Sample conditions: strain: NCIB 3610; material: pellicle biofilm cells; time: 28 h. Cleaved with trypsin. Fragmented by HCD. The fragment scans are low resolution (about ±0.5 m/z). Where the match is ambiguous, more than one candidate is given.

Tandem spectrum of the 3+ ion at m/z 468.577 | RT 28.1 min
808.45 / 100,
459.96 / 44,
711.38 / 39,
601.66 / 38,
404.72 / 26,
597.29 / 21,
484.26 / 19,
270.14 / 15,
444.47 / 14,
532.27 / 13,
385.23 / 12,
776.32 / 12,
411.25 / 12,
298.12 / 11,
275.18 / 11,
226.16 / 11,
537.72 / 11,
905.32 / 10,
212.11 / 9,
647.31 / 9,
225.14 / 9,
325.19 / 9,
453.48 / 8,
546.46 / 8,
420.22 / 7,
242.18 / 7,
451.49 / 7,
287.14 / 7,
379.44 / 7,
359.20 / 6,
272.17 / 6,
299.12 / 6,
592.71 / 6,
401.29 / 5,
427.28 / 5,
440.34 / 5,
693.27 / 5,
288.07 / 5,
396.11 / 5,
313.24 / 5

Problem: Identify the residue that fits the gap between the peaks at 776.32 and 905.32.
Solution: The step is 129.00; glutamate (E) has residue mass 129.04 and matches it.

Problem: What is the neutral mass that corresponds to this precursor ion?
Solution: It is 1402.709 Da, since (m/z − 1.00728) × 3 gives that value.

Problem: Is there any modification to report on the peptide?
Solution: No, none.

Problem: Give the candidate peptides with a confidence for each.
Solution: ALQWEEDGSIKK - 99%

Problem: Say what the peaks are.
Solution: 275.18 y2; 313.24 b3; 453.48 y8^2; 532.27 y5; 537.72 y9-NH3^2 or y9-H2O^2; 546.46 y9^2; 647.31 y6; 776.32 y7; 905.32 y8

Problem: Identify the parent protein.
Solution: Probable quorum-quenching lactonase YtnP (ytnP, O34760), residues 263 to 274.

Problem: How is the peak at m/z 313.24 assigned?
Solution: That peak, m/z 313.24, is b3: the first 3 residues (ALQ), charge 1+.